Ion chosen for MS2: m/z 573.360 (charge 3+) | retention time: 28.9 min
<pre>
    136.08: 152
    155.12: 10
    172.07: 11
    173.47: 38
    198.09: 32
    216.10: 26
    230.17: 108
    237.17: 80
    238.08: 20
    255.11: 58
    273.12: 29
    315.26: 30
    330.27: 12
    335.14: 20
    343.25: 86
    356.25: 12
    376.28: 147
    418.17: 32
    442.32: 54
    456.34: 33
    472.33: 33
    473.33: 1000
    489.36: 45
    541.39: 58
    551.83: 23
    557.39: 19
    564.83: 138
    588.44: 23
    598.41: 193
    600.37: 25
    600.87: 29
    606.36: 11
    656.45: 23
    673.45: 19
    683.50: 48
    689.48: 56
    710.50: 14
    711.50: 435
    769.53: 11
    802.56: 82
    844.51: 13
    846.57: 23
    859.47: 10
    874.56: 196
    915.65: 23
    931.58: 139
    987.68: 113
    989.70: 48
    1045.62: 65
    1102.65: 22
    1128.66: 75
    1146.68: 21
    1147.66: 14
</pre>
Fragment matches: {"473.33": "y2", "711.50": "b5", "874.56": "b6", "598.41": "b4", "136.08": "immonium Y", "376.28": "y1", "931.58": "b7", "230.17": "tag ion", "343.25": "b1", "237.17": "y2++", "1128.66": "b9-H2O", "1045.62": "b8", "541.39": "b3", "255.11": "internal GNT-H2O", "442.32": "b2", "683.50": "a5", "198.09": "internal NT-H2O", "315.26": "a1", "273.12": "internal GNT", "216.10": "internal NT", "846.57": "a6", "1102.65": "y8-H2O", "1146.68": "b9", "335.14": "internal YGN", "673.45": "y4", "844.51": "y6", "172.07": "internal GN"}
Rank 1: [+229.1629]-IVVGLYGNTVPK[+229.1629] (0.99)
Modifications: a TMT 6/10/11-plex tag on the N-terminus and a TMT 6/10/11-plex tag on K12
Theoretical neutral mass: 1717.0544 Da
Matched intensity: 78%
Bond coverage: 11 of 11
Organism: Chlamydomonas reinhardtii
Observed mass: 1717.058 Da

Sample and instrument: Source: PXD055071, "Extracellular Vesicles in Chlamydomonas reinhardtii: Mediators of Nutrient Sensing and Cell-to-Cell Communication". Organism of origin: Chlamydomonas reinhardtii. Experimental condition: material: extracellular vesicles from culture medium. The proteins underwent trypsin digestion. Tandem mass spectra were obtained on Orbitrap Fusion by means of HCD fragmentation.